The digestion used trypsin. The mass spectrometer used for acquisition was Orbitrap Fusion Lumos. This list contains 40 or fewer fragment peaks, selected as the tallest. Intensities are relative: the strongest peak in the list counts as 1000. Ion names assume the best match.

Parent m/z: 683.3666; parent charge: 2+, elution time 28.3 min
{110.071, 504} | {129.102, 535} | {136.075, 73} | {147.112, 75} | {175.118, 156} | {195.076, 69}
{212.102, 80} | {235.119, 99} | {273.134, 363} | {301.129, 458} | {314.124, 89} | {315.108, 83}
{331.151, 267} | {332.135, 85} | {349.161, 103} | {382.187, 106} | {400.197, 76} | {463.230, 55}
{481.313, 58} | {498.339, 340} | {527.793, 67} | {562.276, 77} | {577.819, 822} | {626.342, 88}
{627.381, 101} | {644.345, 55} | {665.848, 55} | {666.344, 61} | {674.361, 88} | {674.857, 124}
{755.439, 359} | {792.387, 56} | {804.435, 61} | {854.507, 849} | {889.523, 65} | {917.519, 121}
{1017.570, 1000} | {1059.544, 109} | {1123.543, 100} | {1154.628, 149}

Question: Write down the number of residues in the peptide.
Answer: The peptide has 11 residues.

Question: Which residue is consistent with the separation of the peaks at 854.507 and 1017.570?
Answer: For a gap of 163.063, the match is tyrosine (Y), with residue mass 163.063.

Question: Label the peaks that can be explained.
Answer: 175.118: y1, 498.339: y4, 627.381: y5, 755.439: y6, 854.507: y7, 1017.570: y8, 1154.628: y9, 577.819: y9^2, 626.342: y10^2, 212.102: b2, 349.161: b3, 481.313: y4-NH3, 195.076: b2-NH3, 331.151: b3-H2O, 332.135: b3-NH3, 674.361: precursor-H2O^2, 674.857: precursor-NH3^2, 235.119: int(PH), 273.134: int(HY-CO), 301.129: int(HY), 400.197: int(HYV), 110.071: immonium H, 136.075: immonium Y

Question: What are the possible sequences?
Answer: NPHYVQEPLIR 0.99

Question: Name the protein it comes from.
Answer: Gfo/Idh/MocA family oxidoreductase (CTM58_11955, A0A2M8TR63), residues 284 to 294 (other genes whose proteins hold it: 6).

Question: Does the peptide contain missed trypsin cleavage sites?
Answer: Count: 0.

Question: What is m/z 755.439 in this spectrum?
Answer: At m/z 755.439 the ion is y6, which denotes the last 6 residues (QEPLIR), charge 1+.